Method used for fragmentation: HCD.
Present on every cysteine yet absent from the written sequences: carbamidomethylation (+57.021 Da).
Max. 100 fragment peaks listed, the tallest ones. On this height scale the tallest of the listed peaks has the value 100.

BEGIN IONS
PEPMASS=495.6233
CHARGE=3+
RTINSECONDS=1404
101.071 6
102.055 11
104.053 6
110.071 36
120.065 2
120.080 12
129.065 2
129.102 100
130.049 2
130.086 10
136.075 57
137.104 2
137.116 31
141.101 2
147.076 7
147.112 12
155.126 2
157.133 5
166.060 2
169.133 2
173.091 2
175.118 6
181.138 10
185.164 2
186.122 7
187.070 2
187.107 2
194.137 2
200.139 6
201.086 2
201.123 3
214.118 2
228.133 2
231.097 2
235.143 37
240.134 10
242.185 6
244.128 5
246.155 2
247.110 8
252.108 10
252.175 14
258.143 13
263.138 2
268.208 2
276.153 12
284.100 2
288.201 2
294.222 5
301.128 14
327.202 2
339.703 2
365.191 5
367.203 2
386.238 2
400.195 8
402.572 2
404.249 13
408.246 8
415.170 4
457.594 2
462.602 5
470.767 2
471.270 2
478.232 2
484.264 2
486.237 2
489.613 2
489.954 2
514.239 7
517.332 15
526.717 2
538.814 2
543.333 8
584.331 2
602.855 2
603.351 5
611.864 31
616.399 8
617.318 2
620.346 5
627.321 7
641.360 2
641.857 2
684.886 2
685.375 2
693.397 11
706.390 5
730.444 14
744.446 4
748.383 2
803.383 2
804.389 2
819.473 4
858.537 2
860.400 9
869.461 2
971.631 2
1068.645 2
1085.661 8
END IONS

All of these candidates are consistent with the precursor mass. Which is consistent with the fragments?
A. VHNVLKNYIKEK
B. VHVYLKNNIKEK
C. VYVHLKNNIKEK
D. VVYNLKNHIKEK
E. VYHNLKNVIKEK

Select E (VYHNLKNVIKEK). b and y ion matches: 5 for A, 5 for B, 7 for C, 5 for D and 16 for E.

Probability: 99%
Interpreted peaks: 102.055 is Imm-E, 110.071 is Imm-H, 129.102 is y1-H2O+, 130.086 is y1-NH3+, 136.075 is Imm-Y, 147.112 is y1+, 186.122 is internal-NV-CO, 200.139 is internal-NL-CO, 214.118 is internal-NV, 228.133 is internal-NL, 235.143 is a2+, 242.185 is internal-LK, 252.108 is internal-HN, 258.143 is y2-H2O+, 263.138 is b2+, 276.153 is y2+, 301.128 is internal-YH, 327.202 is internal-NVI, 365.191 is internal-HNL, 386.238 is y3-H2O+, 400.195 is b3+, 404.249 is y3+, 408.246 is y10+++, 415.170 is internal-YHN, 462.602 is y11+++, 489.613 is precursor-H2O+++, 514.239 is b4+, 517.332 is y4+, 543.333 is y9++, 602.855 is y10-H2O++, 603.351 is y10-NH3++, 611.864 is y10++, 616.399 is y5+, 627.321 is b5+, 684.886 is y11-NH3++, 693.397 is y11++, 730.444 is y6+, 858.537 is y7+, 869.461 is b7+, 1068.645 is y9-NH3+, 1085.661 is y9+